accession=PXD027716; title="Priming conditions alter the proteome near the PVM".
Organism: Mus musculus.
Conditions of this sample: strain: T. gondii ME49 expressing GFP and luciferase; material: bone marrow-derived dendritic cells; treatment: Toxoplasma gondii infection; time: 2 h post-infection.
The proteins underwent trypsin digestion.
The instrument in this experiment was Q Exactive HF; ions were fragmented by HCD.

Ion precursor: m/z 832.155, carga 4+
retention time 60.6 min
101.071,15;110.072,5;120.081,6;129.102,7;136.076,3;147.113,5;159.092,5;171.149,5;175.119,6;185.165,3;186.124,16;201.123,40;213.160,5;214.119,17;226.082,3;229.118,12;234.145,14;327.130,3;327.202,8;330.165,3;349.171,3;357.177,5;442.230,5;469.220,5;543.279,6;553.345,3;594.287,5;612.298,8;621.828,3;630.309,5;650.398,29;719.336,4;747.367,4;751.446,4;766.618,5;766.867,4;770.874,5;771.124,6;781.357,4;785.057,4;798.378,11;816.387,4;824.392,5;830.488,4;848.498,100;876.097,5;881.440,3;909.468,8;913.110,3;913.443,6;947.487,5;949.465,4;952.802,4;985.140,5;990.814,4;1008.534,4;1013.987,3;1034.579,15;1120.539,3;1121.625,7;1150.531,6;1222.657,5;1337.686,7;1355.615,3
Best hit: DIQNTQC[Carbamidomethyl]LLNVEHLSASC[Carbamidomethyl]PHVTLQFADSK (prob. 0.99)
Intensity explained: 31% | Bond coverage: 14 of 28 | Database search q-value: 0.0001 | Protein: Staphylococcal nuclease domain-containing protein 1 (Snd1, Q78PY7) | Protein positions: 820-848 | Order not fixed by the main ion series: D1-I2, N4-Q6, C7-L8, N10-V11, H13-L14, S15-C18, P19-H20, T22-A26
Annotated peaks: 101.071 imm Q, 110.072 imm H, 120.081 imm F, 129.102 y1-H2O+, 147.113 y1+, 201.123 a2+, 229.118 b2+, 234.145 y2+, 349.171 y3+, 357.177 b3+, 621.828 y11++, 747.367 y20+++, 785.057 y21+++, 824.392 y15++, 876.097 y23+++, 909.468 y8+, 949.465 y17++, 1008.534 y9+, 1013.987 y18++, 1120.539 y20++, 1150.531 b20-H2O++
Apparently also in the isolation window: NVLDTSWPTPPPALR (2+), giving 175.119 y1+, 214.119 b2+, 327.202 b3+, 442.230 b4+, 543.279 b5+, 553.345 y5+, 630.309 b6+, 650.398 y6+, 751.446 y7+, 816.387 b7+, 848.498 y8+, 913.443 b8+, 1034.579 y9+, 1222.657 y11+, 1337.686 y12+